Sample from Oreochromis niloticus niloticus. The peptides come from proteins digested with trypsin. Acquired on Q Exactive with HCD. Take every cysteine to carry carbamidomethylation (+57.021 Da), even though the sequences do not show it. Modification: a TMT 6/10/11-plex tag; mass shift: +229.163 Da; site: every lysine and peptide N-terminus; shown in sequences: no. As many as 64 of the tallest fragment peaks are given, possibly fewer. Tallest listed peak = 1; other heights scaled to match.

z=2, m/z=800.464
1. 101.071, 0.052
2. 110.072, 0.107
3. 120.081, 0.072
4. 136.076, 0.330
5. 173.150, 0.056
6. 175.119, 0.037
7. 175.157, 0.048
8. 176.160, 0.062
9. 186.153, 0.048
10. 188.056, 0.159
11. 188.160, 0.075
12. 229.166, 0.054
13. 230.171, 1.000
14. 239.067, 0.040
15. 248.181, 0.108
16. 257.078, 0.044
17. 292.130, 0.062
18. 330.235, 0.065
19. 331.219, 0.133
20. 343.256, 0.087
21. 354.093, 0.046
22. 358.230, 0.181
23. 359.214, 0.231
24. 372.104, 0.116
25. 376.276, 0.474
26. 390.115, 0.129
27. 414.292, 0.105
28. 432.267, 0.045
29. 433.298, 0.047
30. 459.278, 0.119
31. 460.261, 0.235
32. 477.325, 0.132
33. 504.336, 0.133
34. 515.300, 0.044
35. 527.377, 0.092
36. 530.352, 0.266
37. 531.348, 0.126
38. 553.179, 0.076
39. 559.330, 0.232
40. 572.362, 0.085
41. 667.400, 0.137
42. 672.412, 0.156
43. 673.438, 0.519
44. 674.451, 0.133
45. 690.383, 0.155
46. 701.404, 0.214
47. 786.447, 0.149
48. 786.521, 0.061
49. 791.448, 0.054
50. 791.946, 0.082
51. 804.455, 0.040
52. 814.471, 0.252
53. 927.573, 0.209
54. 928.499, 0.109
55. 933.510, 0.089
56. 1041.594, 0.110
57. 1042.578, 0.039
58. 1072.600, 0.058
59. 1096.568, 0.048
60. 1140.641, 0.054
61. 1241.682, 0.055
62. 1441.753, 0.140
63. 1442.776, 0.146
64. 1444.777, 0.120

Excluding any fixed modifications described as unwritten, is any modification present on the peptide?
No, nothing to report.

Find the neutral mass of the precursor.
1598.913 Da, found by subtracting 1.00728 from the m/z and multiplying the difference by 2.

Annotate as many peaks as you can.
376.276 (y_1), 504.336 (y_2), 667.400 (y_3), 814.471 (y_4), 928.499 (y_5), 1041.594 (y_6), 359.214 (b_1), 460.261 (b_2), 559.330 (b_3), 672.412 (b_4), 786.447 (b_5), 331.219 (a_1), 432.267 (a_2), 791.448 (parent-18^2), 791.946 (parent-17^2), 101.071 (Q immonium), 120.081 (F immonium), 136.076 (Y immonium), 230.171 (tag ion)

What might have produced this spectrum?
ETVLNFYQK
Probability: 0.99

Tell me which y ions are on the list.
y1, y2, y3, y4, y5 and y6.